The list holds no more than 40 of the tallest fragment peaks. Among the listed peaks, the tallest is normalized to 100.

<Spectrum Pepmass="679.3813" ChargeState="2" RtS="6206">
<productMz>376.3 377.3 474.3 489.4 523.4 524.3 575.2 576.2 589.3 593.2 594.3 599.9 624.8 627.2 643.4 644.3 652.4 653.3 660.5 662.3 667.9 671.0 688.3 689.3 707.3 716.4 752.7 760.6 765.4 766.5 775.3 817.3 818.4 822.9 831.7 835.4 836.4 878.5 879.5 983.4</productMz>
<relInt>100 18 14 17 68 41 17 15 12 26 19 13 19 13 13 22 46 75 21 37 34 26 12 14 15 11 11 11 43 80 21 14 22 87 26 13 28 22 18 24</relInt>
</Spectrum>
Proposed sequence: TGYSAILEFK(tmt)
Probability correct: 0.99
Other contenders: none
Formula: C61[13C]4H101N12[15N]O18 | Calculated monoisotopic mass: 1356.7492 Da | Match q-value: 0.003 | Organism: Homo sapiens | Precursor neutral mass: 1356.748 Da | Order not fixed by the main ion series: T1-A5
Peak labels:
y1 376.3
y1 13C 377.3
y2 523.4
b6-H2O 575.2
b6 593.2
y3 652.4
b7-H2O 688.3
y4 765.4
b8-H2O 817.3
b8 835.4
y5 878.5

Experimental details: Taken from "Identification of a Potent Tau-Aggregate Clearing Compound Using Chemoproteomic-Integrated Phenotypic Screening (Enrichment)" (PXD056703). The sample under study is from Homo sapiens. Experimental condition: strain: SH-SY5Y; material: cell lysate; extract: streptavidin enrichment of probe-labelled proteins. Protease used: trypsin. How were the spectra acquired? On Orbitrap Fusion Lumos, using CID. MS2 resolution: low (0.5 m/z tolerance).